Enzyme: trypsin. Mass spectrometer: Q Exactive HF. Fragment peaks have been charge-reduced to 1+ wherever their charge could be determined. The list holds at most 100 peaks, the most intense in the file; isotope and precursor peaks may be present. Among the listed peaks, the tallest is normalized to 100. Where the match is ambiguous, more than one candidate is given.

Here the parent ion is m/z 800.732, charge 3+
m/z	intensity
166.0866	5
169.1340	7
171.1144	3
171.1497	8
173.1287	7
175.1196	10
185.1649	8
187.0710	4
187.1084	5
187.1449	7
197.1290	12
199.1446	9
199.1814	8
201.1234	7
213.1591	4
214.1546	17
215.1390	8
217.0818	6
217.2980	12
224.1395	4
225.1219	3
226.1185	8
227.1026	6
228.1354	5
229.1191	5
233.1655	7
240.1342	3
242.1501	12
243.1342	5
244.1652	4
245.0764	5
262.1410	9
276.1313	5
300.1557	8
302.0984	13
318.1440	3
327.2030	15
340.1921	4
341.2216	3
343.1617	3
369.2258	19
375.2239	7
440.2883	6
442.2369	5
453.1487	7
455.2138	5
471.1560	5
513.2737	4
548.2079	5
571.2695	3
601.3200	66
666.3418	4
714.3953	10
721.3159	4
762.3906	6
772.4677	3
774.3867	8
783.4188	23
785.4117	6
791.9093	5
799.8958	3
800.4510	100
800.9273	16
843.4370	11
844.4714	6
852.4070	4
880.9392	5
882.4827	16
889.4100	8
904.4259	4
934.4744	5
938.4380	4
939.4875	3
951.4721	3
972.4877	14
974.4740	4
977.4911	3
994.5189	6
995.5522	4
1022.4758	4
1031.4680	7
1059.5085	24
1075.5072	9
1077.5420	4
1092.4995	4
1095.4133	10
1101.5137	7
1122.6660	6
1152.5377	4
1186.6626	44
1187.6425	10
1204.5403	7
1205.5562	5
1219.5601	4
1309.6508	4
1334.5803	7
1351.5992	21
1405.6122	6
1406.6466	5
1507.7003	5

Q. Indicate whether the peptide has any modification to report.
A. Yes, modified as follows: carbamidomethylation on C12.

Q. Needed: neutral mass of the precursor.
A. 2399.174 Da, calculated as (m/z − 1.00728) × 3.

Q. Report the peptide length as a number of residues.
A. Peptide length = 21 residues.

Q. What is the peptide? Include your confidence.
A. VVQLLDDVIADC[Carbamidomethyl]SEELPELDK (confident)

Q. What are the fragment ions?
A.
- y5, 601.32
- y9, 1059.51
- b7, 783.42
- b8, 882.48
- b3, 327.20
- y8, 972.49
- y7, 843.44
- y6, 714.40
- y2, 262.14
- b2, 199.14
- a2, 171.15
- int(IAD), 300.16
- y11, 1334.58
- y3, 375.22
- y19(2+), 1101.51
- y12, 1405.61
- b4, 440.29
- int(PELD), 455.21
- y10, 1219.56

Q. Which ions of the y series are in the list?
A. y2, y3, y5, y6, y7, y8, y9, y10, y11, y12 and y19.

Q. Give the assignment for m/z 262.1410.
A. The peak at m/z 262.1410 comes from y2, that is, the last 2 residues (DK), charge 1+.